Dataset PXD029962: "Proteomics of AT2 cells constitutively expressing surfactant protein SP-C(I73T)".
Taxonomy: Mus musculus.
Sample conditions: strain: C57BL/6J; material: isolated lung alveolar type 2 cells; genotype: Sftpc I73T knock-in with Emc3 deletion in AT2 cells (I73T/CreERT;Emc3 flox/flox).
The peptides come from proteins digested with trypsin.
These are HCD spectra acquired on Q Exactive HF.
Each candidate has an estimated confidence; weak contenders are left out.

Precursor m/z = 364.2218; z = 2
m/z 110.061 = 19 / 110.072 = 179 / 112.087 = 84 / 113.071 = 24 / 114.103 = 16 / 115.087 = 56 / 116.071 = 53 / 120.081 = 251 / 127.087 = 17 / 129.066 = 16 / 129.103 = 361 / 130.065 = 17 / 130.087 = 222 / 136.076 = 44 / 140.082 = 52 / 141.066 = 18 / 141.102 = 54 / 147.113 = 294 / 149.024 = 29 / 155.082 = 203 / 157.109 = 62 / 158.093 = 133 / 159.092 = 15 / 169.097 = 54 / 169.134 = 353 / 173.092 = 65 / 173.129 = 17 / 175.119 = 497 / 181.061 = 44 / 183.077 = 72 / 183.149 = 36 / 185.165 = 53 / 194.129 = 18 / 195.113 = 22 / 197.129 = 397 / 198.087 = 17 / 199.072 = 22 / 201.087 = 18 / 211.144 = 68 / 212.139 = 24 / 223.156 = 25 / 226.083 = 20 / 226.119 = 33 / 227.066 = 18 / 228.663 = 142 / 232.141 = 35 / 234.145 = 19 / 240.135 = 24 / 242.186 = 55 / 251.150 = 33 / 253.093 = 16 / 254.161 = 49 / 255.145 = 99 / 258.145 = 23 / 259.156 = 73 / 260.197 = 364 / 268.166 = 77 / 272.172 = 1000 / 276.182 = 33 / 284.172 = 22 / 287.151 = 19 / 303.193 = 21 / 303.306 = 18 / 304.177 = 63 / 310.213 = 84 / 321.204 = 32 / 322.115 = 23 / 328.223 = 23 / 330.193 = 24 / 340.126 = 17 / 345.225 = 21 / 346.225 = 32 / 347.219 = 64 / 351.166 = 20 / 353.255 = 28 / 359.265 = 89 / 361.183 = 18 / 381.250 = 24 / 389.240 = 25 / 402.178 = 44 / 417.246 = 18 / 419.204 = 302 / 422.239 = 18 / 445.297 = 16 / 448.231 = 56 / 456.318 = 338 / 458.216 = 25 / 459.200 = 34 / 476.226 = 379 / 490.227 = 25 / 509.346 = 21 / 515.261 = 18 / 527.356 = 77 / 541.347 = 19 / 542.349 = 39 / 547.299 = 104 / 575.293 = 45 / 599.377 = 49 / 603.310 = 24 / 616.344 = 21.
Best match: EAAPVIK
P(correct): 95%
Lower-ranked matches: none found
Elemental formula: C33H58N8O10
Calculated mass: 726.4276 Da
Precursor mass error: +2.0 ppm
Share of listed intensity explained: 27%
Source protein: ATP-dependent (S)-NAD(P)H-hydrate dehydratase (Naxd, Q9CZ42)
Position in protein: 107-113
Species: Mus musculus
Order not shown by the fragments: E1-A2
What each peak is: y1-18 129.103 | y1-17 130.087 | y1 147.113 | a2 173.092 | b2-18 183.077 | b2 201.087 | y4^2 228.663 | internal AAP 240.135 | y2-18 242.186 | y2 260.197 | internal APV 268.166 | internal PVI 310.213 | b4-18 351.166 | y3 359.265 | internal APVI 381.250 | y4 456.318 | y5 527.356
Likely co-fragmented peptide: RFDGVQDPR [z=3] - y1 175.119 | y2 272.172 | b2 304.177 | b3 419.204 | b4 476.226 | y4 515.261 | b5 575.293